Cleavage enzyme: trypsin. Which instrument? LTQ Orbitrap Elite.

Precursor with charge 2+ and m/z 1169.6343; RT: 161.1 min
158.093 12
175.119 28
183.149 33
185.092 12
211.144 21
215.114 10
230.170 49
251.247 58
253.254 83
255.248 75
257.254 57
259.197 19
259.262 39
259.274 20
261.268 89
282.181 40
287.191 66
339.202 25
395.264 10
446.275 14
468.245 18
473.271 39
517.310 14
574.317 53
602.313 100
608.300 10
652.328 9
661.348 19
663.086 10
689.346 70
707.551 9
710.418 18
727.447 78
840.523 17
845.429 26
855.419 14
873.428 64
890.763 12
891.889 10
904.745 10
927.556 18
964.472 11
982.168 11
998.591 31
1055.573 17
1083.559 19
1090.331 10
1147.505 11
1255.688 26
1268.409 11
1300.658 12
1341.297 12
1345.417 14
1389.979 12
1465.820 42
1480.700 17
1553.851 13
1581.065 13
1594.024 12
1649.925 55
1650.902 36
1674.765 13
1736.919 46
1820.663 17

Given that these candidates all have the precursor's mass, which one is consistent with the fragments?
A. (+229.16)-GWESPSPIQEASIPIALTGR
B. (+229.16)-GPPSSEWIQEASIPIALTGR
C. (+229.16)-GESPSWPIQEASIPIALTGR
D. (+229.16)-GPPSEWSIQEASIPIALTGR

Choice A, (+229.16)-GWESPSPIQEASIPIALTGR.

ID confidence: firm, 99%
Explained peaks: {"y1-NH3": 158.093, "y1": 175.119, "internal-PI-CO": 183.149, "internal-SP": 185.092, "internal-PI": 211.144, "y2-NH3": 215.114, "intact tag": 230.170, "a1": 259.197, "internal-PIA": 282.181, "b1": 287.191, "internal-PIQ": 339.202, "internal-IPIA": 395.264, "y4": 446.275, "internal-PIQE": 468.245, "b2": 473.271, "y5": 517.310, "a3": 574.317, "b3": 602.313, "internal-PSPIQE": 652.328, "a4": 661.348, "b4": 689.346, "y7-NH3": 710.418, "y7": 727.447, "y8": 840.523, "a6": 845.429, "b6-H2O": 855.419, "b6": 873.428, "y9": 927.556, "y10": 998.591, "a8": 1055.573, "b8": 1083.559, "y12": 1255.688, "y14": 1465.820, "b12-H2O": 1480.700, "y16": 1649.925}